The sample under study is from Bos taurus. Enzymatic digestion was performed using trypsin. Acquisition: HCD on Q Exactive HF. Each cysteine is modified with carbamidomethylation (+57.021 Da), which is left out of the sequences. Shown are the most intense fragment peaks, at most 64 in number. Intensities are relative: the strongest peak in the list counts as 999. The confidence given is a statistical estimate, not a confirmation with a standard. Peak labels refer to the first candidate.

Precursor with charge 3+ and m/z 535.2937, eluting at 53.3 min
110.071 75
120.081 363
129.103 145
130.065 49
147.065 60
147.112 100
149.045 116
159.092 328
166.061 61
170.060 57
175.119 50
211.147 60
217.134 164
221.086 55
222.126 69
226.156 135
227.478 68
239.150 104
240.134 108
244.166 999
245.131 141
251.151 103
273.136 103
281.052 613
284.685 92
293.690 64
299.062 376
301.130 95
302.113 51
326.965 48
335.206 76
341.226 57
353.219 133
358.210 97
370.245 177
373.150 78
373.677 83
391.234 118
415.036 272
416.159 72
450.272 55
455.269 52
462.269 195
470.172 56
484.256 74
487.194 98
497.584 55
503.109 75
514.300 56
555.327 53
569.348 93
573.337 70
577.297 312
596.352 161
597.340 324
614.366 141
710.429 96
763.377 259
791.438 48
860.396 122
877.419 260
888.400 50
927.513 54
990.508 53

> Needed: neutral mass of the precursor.
The neutral mass is 1602.859 Da, from (m/z − 1.00728) × 3.

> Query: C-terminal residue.
K, that is, lysine.

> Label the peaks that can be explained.
m/z 147.112: y1
m/z 244.166: y2
m/z 391.234: y3
m/z 462.269: y4
m/z 577.297: y5
m/z 763.377: y6
m/z 877.419: y7
m/z 990.508: y8
m/z 370.245: b3
m/z 614.366: b5
m/z 129.103: y1-H2O
m/z 226.156: y2-H2O
m/z 373.677: y6-NH3^2
m/z 860.396: y7-NH3
m/z 239.150: b2-H2O
m/z 240.134: b2-NH3
m/z 120.081: b2-H2O^2
m/z 353.219: b3-NH3
m/z 450.272: b4-NH3
m/z 596.352: b5-H2O
m/z 597.340: b5-NH3
m/z 710.429: b6-NH3
m/z 273.136: int NW-CO
m/z 301.130: int NW
m/z 302.113: int WD
m/z 358.210: int LPF
m/z 373.150: int WDA
m/z 416.159: int NWD
m/z 487.194: int NWDA
m/z 159.092: imm W

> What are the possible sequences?
QKLPFLNWDAFPK
Confidence in the match: 99%

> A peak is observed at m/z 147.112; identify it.
At m/z 147.112: y1, corresponding to the last residue (K), charge 1+.

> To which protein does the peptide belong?
Keratinocyte differentiation associated protein (KRTDAP, E1BI48), residues 75 to 87.

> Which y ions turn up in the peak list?
y1, y2, y3, y4, y5, y6, y7 and y8.

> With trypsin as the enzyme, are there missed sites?
Yes, 1: after K2.